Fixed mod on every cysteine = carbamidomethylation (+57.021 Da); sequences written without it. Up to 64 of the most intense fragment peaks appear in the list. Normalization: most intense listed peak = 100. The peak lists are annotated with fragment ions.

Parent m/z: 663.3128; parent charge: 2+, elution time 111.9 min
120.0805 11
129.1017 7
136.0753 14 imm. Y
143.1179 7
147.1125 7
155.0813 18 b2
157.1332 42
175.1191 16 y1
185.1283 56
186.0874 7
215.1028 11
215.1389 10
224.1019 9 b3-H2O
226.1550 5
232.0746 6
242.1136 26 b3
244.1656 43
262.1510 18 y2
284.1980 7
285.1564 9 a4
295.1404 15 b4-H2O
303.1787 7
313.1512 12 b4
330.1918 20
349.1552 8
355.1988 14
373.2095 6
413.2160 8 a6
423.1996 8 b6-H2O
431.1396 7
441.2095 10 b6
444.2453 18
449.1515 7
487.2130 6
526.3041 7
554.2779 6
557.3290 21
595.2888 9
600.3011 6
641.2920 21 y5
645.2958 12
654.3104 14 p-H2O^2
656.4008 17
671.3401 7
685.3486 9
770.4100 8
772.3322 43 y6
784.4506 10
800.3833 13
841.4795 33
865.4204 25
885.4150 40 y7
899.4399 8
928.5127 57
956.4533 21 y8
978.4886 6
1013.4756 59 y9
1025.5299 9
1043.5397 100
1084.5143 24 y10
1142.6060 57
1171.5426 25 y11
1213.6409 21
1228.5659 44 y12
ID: PGSAGALMSYESR, near certain, 99%
Modified residues: none
Molecular formula: C55H88N16O20S
Matched intensity: 38%
Protein's organism: Mycobacterium tuberculosis
Residues the ladder does not order: S9-E11

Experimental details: Organism of origin: Mycobacterium tuberculosis H37Rv. Proteolysis was carried out with trypsin. Spectrometer: Orbitrap Eclipse.